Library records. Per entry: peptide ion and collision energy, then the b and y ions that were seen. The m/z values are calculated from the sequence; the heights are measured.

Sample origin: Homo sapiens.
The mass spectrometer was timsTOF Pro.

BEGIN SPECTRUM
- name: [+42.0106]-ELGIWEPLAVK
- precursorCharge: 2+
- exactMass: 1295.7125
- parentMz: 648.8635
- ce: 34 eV
[1012.583,496] [y9]
[955.561,379] [y8]
[842.477,973] [y7]
[770.372,411] [b6]
[656.398,516] [y6]
[641.329,176] [b5]
[527.355,979] [y5]
[455.250,477] [b4]
[430.302,392] [y4]
[342.166,999] [b3]
[317.218,327] [y3]
[285.145,398] [b2]
[246.181,685] [y2]
END SPECTRUM

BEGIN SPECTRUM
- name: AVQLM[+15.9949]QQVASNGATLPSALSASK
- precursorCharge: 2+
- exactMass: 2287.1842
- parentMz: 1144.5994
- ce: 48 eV
[1473.791,322] [y16]
[1415.695,457] [b14]
[1186.589,93] [b11]
[985.514,491] [b9]
[974.552,313] [y10]
[914.476,423] [b8]
[873.504,110] [y9]
[815.408,364] [b7]
[760.420,999] [y8]
[687.349,813] [b6]
[663.367,347] [y7]
[576.335,262] [y6]
[559.291,288] [b5]
[505.298,559] [y5]
[412.255,517] [b4]
[392.214,203] [y4]
[305.182,610] [y3]
[299.171,322] [b3]
[234.145,356] [y2]
END SPECTRUM

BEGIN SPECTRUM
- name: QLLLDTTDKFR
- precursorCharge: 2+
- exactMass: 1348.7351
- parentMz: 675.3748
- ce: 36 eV
[1108.600,340] [y9]
[995.516,999] [y8]
[882.432,693] [y7]
[767.405,534] [y6]
[666.357,880] [y5]
[565.309,227] [y4]
[450.282,573] [y3]
[355.234,295] [b3]
[322.187,386] [y2]
[242.150,352] [b2]
END SPECTRUM

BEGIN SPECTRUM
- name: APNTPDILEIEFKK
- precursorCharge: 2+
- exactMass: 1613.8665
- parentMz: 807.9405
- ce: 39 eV
[1332.741,538] [y11]
[1231.693,768] [y10]
[1064.562,222] [b10]
[1019.614,265] [y8]
[951.478,495] [b9]
[906.529,333] [y7]
[822.436,85] [b8]
[793.445,410] [y6]
[709.352,222] [b7]
[664.403,512] [y5]
[596.267,529] [b6]
[551.319,248] [y4]
[422.276,598] [y3]
[384.188,999] [b4]
[283.140,213] [b3]
[275.208,350] [y2]
END SPECTRUM

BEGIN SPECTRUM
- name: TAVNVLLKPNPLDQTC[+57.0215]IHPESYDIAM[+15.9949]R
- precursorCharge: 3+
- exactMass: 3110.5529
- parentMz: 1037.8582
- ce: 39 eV
[1303.650,999] [b23++]
[1137.020,584] [y19++]
[1097.493,236] [y9]
[804.861,867] [y13++]
[711.440,519] [b7]
[617.780,679] [y10++]
[598.356,622] [b6]
[506.276,349] [y4]
[386.203,942] [b4]
END SPECTRUM

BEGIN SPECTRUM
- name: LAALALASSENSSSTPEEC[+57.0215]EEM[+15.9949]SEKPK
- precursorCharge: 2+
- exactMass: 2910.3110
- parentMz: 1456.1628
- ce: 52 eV
[1508.624,655] [y12]
[1153.486,999] [y9]
[1128.589,287] [b12]
[1041.557,115] [b11]
[864.413,459] [y7]
[735.371,551] [y6]
[711.440,333] [b8]
[624.408,884] [b7]
[440.287,964] [b5]
[372.261,655] [y3]
END SPECTRUM

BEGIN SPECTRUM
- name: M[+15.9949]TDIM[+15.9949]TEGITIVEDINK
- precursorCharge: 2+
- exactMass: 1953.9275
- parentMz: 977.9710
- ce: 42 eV
[1478.741,137] [y13]
[1337.633,287] [b12]
[1331.705,616] [y12]
[1238.564,137] [b11]
[1230.658,342] [y11]
[1125.480,465] [b10]
[1101.615,274] [y10]
[1024.433,725] [b9]
[931.509,684] [y8]
[911.349,602] [b8]
[854.327,616] [b7]
[830.462,725] [y7]
[725.284,821] [b6]
[717.378,780] [y6]
[624.237,931] [b5]
[618.309,999] [y5]
[489.267,547] [y4]
[477.201,643] [b4]
[374.240,657] [y3]
[364.117,903] [b3]
[261.156,931] [y2]
[249.090,698] [b2]
END SPECTRUM

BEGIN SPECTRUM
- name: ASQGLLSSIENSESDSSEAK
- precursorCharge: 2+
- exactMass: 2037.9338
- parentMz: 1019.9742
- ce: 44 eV
[1582.708,218] [y15]
[1518.692,213] [b15]
[1469.624,308] [y14]
[1382.592,330] [y13]
[1295.560,170] [y12]
[1182.476,239] [y11]
[1100.558,372] [b11]
[1053.433,128] [y10]
[986.515,207] [b10]
[939.390,521] [y9]
[857.473,202] [b9]
[852.358,53] [y8]
[744.389,218] [b8]
[723.316,282] [y7]
[657.357,744] [b7]
[636.284,484] [y6]
[570.325,999] [b6]
[521.257,425] [y5]
[457.241,579] [b5]
[434.225,260] [y4]
[347.193,553] [y3]
[344.156,707] [b4]
[287.135,324] [b3]
[218.150,505] [y2]
END SPECTRUM

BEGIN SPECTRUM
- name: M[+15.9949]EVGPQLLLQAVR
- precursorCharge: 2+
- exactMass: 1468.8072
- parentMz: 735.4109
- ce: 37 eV
[1193.736,288] [y11]
[1094.668,279] [y10]
[1037.647,85] [y9]
[812.535,601] [y7]
[699.451,999] [y6]
[586.367,347] [y5]
[530.228,508] [b5]
[473.283,719] [y4]
[433.175,508] [b4]
[376.154,195] [b3]
[277.085,626] [b2]
[274.187,406] [y2]
END SPECTRUM

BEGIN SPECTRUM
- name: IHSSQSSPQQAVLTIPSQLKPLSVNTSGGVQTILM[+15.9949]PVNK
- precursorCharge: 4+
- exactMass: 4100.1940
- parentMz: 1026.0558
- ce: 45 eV
[1577.828,164] [b15]
[1472.280,225] [b29++]
[1426.302,236] [y27++]
[1415.259,230] [b27++]
[1359.730,67] [y13]
[1321.219,51] [b25++]
[1319.236,282] [y25++]
[1264.198,323] [b24++]
[1262.694,174] [y24++]
[1250.612,292] [b12]
[1215.677,51] [y11]
[1151.544,164] [b11]
[1080.507,61] [b10]
[1059.587,118] [y9]
[1050.080,302] [y20++]
[952.448,297] [b9]
[931.528,282] [y8]
[830.480,174] [y7]
[824.390,415] [b8]
[732.876,251] [b14++]
[727.337,230] [b7]
[717.396,123] [y6]
[682.352,497] [b13++]
[640.305,415] [b6]
[625.810,999] [b12++]
[604.312,200] [y5]
[576.276,435] [b11++]
[553.273,251] [b5]
[457.277,825] [y4]
[425.214,323] [b4]
[338.182,338] [b3]
[261.156,435] [y2]
[251.150,420] [b2]
END SPECTRUM

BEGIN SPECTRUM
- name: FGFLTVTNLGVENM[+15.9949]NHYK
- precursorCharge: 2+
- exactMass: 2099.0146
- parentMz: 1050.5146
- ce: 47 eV
[1220.573,413] [y10]
[1107.489,259] [y9]
[1050.562,663] [b10]
[1050.467,999] [y8]
[880.456,615] [b8]
[822.356,528] [y6]
[665.366,423] [b6]
[566.297,913] [b5]
[561.278,384] [y4]
[465.250,403] [b4]
[352.166,279] [b3]
END SPECTRUM

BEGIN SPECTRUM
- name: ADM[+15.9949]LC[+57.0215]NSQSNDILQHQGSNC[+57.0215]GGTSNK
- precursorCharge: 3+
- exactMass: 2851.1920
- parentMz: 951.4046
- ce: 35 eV
[1365.541,582] [b12]
[1260.053,110] [y23++]
[1203.511,461] [y22++]
[1202.489,593] [b22++]
[1123.496,329] [y21++]
[1109.464,527] [y11]
[1066.475,648] [y20++]
[1023.387,121] [b9]
[981.405,494] [y10]
[958.929,999] [y18++]
[936.355,285] [b8]
[915.413,659] [y17++]
[872.375,571] [b15++]
[837.352,626] [y8]
[808.296,395] [b7]
[744.336,648] [y14++]
[723.309,560] [y7]
[721.264,274] [b6]
[687.794,637] [y13++]
[607.221,790] [b5]
[447.191,648] [b4]
[334.107,779] [b3]
END SPECTRUM